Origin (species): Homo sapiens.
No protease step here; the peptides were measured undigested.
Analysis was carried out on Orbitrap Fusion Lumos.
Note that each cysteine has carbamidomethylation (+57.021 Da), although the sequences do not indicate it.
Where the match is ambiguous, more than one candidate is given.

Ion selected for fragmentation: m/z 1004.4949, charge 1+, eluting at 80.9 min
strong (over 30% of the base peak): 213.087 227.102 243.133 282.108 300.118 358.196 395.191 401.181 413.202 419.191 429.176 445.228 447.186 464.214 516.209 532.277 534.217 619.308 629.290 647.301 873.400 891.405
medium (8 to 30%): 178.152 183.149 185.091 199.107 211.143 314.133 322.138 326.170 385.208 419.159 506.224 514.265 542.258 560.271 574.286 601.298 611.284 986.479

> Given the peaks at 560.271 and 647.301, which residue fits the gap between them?
The spacing of 87.030 matches serine (S), whose residue mass is 87.032.

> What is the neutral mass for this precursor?
(m/z − 1.00728) × 1 = 1003.488 Da.

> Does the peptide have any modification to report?
No.

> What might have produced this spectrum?
LPDSFSPEL
Match confidence: 99%
Not ruled out: none

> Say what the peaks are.
- 183.149: a2
- 211.143: b2
- 243.133: y2-H2O
- 282.108: int. PDS-H2O
- 300.118: int. PDS
- 314.133: int. SPE
- 322.138: int. SFS
- 326.170: b3
- 358.196: y3
- 385.208: a4
- 395.191: b4-H2O
- 413.202: b4
- 419.191: int. SFSP
- 445.228: y4
- 447.186: int. PDSF
- 532.277: a5
- 534.217: int. PDSFS
- 542.258: b5-H2O
- 560.271: b5
- 574.286: y5-H2O
- 619.308: a6
- 629.290: b6-H2O
- 647.301: b6
- 873.400: b8
- 891.405: y8
- 986.479: precursor-H2O

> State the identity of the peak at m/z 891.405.
m/z 891.405 is labelled y8, which refers to the last 8 residues (PDSFSPEL), charge 1+.